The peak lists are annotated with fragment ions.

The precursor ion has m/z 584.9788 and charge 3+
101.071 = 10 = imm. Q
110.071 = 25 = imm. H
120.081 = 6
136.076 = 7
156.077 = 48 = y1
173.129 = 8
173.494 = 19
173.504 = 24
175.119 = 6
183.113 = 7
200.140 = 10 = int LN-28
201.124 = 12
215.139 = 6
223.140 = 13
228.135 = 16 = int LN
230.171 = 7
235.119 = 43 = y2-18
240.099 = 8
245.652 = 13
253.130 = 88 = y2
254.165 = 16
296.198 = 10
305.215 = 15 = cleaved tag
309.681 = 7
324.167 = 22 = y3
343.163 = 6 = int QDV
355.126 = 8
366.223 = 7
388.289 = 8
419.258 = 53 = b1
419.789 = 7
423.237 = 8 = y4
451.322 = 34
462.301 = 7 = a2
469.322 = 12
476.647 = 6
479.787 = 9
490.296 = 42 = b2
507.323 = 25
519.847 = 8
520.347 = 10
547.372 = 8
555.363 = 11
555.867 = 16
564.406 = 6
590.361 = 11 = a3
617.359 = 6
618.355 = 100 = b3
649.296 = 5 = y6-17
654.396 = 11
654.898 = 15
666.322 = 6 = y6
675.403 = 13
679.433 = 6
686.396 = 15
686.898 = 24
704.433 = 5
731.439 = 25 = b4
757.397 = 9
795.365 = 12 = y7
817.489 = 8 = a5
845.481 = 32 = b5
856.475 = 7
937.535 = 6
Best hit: [+304.2071]-NAQLNIEQDVAPH
Confidence: very strong, 99%
Next best: nothing close
Mods: a TMTpro tag on the N-terminus; Molecular formula: C69[13C]7H122N20[15N]2O25; Theoretical neutral mass: 1751.9127 Da; Bonds covered: 11 of 12; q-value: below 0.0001; From protein: Nicotinamide phosphoribosyltransferase (Nampt, Q99KQ4); Residues: 479-491; Taxon: Mus musculus; Measured neutral mass: 1751.915 Da

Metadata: Sample from Mus musculus. Proteins were proteolysed with trypsin. Data were collected with HCD fragmentation on Orbitrap Fusion.